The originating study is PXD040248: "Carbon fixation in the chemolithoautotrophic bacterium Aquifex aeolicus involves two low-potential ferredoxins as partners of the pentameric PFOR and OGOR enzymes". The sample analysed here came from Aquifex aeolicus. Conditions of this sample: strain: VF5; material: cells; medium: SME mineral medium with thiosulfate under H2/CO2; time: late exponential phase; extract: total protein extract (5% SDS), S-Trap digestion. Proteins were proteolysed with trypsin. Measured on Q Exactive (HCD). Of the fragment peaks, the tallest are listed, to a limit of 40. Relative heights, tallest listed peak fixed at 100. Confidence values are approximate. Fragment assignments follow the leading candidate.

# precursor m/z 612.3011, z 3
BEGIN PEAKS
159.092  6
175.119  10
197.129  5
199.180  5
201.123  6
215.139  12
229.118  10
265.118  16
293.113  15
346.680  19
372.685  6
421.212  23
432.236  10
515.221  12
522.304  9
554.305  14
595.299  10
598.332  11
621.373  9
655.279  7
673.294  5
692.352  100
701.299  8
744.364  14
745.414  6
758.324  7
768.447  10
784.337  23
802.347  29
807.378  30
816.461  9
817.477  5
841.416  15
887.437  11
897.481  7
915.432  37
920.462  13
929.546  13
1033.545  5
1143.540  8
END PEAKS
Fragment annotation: imm. W = 159.092, y1+ = 175.119, int TL-H2O = 197.129, int ID-CO = 201.123, int TL = 215.139, int ID = 229.118, y5++ = 346.680, y3+ = 432.236, b4+ = 515.221, y4+ = 595.299, y5+ = 692.352, b5+ = 701.299, b6-H2O+ = 784.337, b6+ = 802.347, y6+ = 807.378, a7+ = 887.437, b7+ = 915.432, y7+ = 920.462, y8+ = 1033.545, b9+ = 1143.540
Best candidate: NREDWTLIDPYWAR (0.99)
Calculated monoisotopic mass: 1833.8798 Da
Cleavages seen: 9 of 13
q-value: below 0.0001
Source protein: Ribonucleoside-diphosphate reductase subunit alpha (nrdA, O66503)
Protein's organism: Aquifex aeolicus
Precursor neutral mass: 1833.881 Da
Residues whose order the peaks leave open: N1-D4, W12-A13